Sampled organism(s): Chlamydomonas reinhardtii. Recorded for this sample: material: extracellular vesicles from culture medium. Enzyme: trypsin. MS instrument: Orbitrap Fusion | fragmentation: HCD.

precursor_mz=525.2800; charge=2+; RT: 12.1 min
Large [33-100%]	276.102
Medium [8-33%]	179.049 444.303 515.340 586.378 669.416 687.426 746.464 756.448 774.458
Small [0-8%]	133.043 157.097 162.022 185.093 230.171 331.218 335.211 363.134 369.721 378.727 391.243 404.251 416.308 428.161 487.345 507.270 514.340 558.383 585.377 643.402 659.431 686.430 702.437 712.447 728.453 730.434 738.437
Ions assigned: 179.05 -> y1 | 276.10 -> y2 | 363.13 -> y3 | 331.22 -> b1 | 444.30 -> b2 | 515.34 -> b3 | 586.38 -> b4 | 687.43 -> b5 | 774.46 -> b6 | 669.42 -> b5-H2O | 756.45 -> b6-H2O | 416.31 -> a2 | 487.35 -> a3 | 558.38 -> a4 | 659.43 -> a5 | 746.46 -> a6 | 157.10 -> int SP-CO | 185.09 -> int SP | 133.04 -> immonium C(cam) | 230.17 -> whole tag
Putative peptide: (tmt)-TLAATSPC(cam)
Chance of being right: 0.99
Modifications: a TMT 6/10/11-plex tag on the N-terminus and carbamidomethylation on C8
Theoretical neutral mass: 1048.5426 Da
Explained intensity: 90%
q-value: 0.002
Termini: one end was not made by the enzyme
Order not shown by the fragments: none